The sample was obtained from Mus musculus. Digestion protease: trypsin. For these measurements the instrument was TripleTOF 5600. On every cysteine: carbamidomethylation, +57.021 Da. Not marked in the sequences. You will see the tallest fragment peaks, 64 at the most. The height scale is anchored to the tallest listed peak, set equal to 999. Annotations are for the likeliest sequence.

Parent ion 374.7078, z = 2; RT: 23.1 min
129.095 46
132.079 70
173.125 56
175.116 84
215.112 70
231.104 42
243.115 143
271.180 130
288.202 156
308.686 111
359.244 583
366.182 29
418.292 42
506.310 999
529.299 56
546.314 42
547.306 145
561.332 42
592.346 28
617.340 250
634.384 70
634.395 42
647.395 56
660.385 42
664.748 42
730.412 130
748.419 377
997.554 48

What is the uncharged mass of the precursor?
Evaluating 2 × (m/z − 1.00728) gives 747.401 Da.

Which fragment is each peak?
ion	m/z
y1	175.116
a3	215.112
y2-17	271.180
y2	288.202
y3	359.244
y4	506.310
y5-17	617.340

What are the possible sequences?
* GGQFAIR - 0.95

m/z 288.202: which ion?
Peak m/z 288.202 -> y2: the last 2 residues (IR), charge 1+.

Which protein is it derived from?
Mitochondrial import receptor subunit TOM7 homolog (Tomm7, Q9D173), residues 18 to 24.

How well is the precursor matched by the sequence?
The calculated m/z equals 374.7087; accordingly, the error equals -2.3 ppm.

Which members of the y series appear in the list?
y1, y2, y3 and y4.